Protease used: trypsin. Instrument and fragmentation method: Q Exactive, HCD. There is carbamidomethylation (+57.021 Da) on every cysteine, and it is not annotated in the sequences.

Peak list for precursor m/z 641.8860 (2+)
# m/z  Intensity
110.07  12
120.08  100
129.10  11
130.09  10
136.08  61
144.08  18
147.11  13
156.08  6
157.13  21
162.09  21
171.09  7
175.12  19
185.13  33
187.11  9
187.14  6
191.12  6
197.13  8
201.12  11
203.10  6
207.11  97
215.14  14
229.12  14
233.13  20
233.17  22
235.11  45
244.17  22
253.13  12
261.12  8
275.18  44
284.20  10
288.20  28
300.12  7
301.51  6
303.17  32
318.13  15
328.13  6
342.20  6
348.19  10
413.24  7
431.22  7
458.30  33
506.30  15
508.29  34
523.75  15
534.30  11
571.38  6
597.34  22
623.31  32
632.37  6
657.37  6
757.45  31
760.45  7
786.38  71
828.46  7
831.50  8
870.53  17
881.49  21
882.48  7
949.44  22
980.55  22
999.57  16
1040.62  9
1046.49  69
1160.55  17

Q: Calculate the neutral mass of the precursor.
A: M = (m/z − 1.00728) × 2 = 1281.757 Da.

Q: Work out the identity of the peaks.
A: 458.30 -> y(4), 185.13 -> b(2), 757.45 -> y(7), 157.13 -> a(2), 870.53 -> y(8), 999.57 -> y(9), 147.11 -> y(1), 129.10 -> y(1)-H2O, 284.20 -> b(3), 130.09 -> y(1)-NH3, 413.24 -> b(4), 342.20 -> y(6)-NH3²⁺, 571.38 -> y(5)

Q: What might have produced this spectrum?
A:
1) ALVELGEIPTLK | 0.99

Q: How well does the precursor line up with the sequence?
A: The calculated m/z equals 641.8845; accordingly, the error equals +2.4 ppm.

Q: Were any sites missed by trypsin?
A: None present.